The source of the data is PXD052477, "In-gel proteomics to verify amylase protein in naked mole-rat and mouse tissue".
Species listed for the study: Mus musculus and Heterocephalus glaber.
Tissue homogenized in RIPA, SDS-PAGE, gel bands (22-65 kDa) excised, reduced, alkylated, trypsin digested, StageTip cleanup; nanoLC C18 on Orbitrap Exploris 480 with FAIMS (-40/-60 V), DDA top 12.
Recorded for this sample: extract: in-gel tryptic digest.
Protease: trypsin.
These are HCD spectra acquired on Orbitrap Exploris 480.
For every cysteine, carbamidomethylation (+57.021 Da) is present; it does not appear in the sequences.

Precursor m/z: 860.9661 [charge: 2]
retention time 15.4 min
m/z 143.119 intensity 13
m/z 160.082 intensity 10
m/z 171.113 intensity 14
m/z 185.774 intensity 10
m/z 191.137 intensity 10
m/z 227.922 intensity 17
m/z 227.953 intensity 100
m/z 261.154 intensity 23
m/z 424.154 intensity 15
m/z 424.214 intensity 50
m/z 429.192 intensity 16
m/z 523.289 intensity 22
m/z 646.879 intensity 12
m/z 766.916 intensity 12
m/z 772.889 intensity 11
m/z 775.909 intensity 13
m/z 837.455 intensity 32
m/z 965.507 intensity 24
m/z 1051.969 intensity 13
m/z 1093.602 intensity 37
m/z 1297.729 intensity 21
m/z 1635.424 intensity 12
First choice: AVEEAKKQGGTVVYGGK
Conf.: 99%
PTMs: none
Molecular formula: C75H125N21O25
Share of listed intensity explained: 59%
Backbone bonds with an ion: 8 of 16
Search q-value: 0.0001
Protein match: Alpha-aminoadipic semialdehyde dehydrogenase (Aldh7a1, Q9DBF1)
Observed mass: 1719.918 Da
Matched peaks: {"y3": 261.154, "y4": 424.214, "y5": 523.289, "y9": 837.455, "y10": 965.507, "y11": 1093.602, "y13++": 646.879, "y15++": 775.909, "b2": 171.113, "b4": 429.192, "b13": 1297.729, "y15-H2O++": 766.916, "a2": 143.119}